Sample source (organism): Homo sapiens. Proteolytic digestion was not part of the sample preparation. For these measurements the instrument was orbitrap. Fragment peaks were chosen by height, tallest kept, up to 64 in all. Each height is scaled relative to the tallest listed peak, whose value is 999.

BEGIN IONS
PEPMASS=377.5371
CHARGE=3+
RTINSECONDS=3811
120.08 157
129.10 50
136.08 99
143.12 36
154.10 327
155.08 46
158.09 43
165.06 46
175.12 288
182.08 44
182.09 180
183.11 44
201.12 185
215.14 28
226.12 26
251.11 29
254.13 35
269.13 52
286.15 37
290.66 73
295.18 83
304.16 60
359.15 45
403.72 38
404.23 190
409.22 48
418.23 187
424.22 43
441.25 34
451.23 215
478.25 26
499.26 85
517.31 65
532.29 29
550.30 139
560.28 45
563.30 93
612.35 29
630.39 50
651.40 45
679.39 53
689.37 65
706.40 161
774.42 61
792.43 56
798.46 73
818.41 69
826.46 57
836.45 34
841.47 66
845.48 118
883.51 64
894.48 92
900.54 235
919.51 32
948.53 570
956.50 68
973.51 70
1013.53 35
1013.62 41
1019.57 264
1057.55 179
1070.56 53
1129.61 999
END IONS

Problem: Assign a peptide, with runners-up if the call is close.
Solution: [-17.0265]-QALERVFER
Match confidence: very strong

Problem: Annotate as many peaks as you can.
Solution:
y1 +R 175.12
y2 +E 304.16
y3 +F 451.23
y3 2+ 226.12
y4 +V 550.30
y5 +R 706.40
y6 2+ +E 418.23
y7 +L 948.53
y8 +A 1019.57
y1-NH3 158.09
y2-H2O 286.15
y4-H2O 532.29
y5-NH3 689.37
y6-NH3 818.41
y6-H2O 2+ 409.22
b5-H2O 563.30
a2 155.08
Imm-F 120.08

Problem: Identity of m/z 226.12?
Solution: For m/z 226.12, the assignment is y3 2+: the last 3 residues (FER), charge 2+.